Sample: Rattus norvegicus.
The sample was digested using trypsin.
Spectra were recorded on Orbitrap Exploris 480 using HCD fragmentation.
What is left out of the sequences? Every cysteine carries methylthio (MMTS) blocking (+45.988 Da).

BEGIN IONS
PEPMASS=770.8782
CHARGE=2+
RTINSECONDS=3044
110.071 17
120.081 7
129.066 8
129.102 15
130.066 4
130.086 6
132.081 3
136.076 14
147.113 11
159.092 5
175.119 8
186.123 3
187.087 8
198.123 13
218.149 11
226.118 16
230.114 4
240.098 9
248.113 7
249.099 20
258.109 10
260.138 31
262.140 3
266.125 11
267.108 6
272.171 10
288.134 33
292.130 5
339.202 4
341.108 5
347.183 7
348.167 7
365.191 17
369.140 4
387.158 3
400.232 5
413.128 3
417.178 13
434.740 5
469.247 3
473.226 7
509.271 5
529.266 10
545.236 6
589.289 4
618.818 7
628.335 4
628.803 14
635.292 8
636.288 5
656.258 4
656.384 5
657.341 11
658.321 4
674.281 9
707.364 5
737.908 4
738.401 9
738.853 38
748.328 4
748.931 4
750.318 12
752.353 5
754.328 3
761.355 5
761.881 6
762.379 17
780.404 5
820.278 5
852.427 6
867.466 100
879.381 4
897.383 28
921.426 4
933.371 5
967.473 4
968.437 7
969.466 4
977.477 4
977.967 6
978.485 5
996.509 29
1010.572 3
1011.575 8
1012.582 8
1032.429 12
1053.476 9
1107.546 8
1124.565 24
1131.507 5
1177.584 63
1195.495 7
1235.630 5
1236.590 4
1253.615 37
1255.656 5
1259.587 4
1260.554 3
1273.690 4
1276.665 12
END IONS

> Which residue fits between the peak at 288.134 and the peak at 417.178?
With a residue mass of 129.043, glutamate (E) matches the gap of 129.044.

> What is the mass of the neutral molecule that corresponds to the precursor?
A neutral mass of 1539.742 Da follows from (m/z − 1.00728) × 2.

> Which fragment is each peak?
175.119 y_1, 272.171 y_2, 400.232 y_3, 529.266 y_4, 657.341 y_5, 867.466 y_7, 996.509 y_8, 1124.565 y_9, 1253.615 y_10, 288.134 b_2, 417.178 b_3, 545.236 b_4, 674.281 b_5, 978.485 y_8-H2O, 1107.546 y_9-NH3, 1236.590 y_10-NH3, 656.258 b_5-H2O, 260.138 a_2, 761.881 precursor-H2O(2+), 339.202 internal PLQ, 159.092 imm(W)

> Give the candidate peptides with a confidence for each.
{"TWEQEPLQEQPR": 0.99}

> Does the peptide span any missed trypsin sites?
Missed cleavages: none.

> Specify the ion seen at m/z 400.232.
The ion at m/z 400.232 is y_3, corresponding to the last 3 residues (QPR), charge 1+.